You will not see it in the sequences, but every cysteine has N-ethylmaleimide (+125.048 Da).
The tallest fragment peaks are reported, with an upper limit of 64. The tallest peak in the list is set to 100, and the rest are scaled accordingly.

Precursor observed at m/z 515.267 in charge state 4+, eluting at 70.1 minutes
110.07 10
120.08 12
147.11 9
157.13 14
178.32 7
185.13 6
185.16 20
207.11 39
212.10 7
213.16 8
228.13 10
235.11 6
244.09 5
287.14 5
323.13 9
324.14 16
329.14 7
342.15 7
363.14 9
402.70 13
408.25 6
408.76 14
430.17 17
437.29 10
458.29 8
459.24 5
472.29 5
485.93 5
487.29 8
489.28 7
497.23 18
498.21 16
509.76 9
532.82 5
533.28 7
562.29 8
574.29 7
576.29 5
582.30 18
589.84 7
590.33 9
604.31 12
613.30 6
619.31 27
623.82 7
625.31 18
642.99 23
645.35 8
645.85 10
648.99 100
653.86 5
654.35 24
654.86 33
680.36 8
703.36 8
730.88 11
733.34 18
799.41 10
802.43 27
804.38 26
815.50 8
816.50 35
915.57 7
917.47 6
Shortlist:
1. IAEFHTLVETLAEDEGRK (99%)
Molecular formula: C90H144N24O31 | Matched intensity: 49% | Precursor neutral mass: 2057.039 Da
Annotation:
110.07: imm(H)
120.08: imm(F)
147.11: y1
157.13: a2
185.13: b2
185.16: internal LV-28
213.16: internal LV
402.70: y7^2+
459.24: y8^2+
489.28: y4
509.76: y9^2+
533.28: y14^3+
562.29: b10-18^2+
582.30: y15^3+
604.31: y5
623.82: y11^2+
625.31: y16^3+
648.99: y17^3+
654.35: b12-18^2+
654.86: b12-18^2+ isotope
680.36: y12^2+
730.88: y13^2+
733.34: y6
799.41: y14^2+
804.38: y7
917.47: y8

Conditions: Species in the dataset: Yarrowia lipolytica and Rhodotorula toruloides. Enzymatic digestion was performed using trypsin. Fragmentation: HCD.